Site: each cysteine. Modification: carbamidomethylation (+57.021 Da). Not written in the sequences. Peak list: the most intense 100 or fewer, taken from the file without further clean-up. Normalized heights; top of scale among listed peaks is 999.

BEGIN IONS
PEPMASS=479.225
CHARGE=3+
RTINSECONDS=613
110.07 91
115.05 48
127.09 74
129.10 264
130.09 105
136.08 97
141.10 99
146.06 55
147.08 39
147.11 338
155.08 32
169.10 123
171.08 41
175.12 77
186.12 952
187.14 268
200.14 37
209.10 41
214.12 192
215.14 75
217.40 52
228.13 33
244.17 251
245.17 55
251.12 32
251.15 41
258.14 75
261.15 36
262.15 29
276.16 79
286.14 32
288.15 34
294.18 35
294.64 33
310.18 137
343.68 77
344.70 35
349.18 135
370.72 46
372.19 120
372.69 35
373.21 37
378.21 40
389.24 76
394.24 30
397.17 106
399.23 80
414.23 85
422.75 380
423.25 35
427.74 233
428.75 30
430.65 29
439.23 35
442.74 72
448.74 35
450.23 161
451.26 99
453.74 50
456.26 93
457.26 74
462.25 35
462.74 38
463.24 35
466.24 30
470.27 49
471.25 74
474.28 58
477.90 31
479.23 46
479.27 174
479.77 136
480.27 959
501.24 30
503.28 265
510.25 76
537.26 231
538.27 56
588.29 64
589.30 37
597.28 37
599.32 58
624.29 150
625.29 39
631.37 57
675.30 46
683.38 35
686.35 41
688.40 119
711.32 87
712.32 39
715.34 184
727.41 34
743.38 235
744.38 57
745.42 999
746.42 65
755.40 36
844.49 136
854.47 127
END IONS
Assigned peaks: imm(H) = 110.07; y1 = 175.12; y2 = 262.15; y3 = 349.18; b3 = 397.17; y4 = 450.23; parent(3+) = 479.23; b4 = 510.25; y5 = 537.26; y5 isotope = 538.27; b5 = 597.28; y6 = 624.29; y6 isotope = 625.29; y7 = 711.32
Call: MQHISQSSSTSSR
Posterior probability: 0.90
Modified residues: none | Bonds covered: 10 of 12 | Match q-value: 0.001 | Source protein: Translation initiation factor 4F, ribosome/mRNA-bridging subunit (EIF-4G) (A0A0F7SGR1) | Protein's organism: Phaffia rhodozyma | Residues whose order the peaks leave open: M1-H3

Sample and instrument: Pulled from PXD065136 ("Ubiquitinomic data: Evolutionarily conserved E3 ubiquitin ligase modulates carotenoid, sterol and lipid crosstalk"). The sample is from Phaffia rhodozyma. The sample: strain: CBS 6938; genotype: wild type; material: cells; time: 12 h culture; extract: K-ε-GG ubiquitin remnant peptide enrichment. Enzyme used for proteolysis: trypsin. The mass spectrometer used was Q Exactive HF-X, with HCD as the fragmentation method.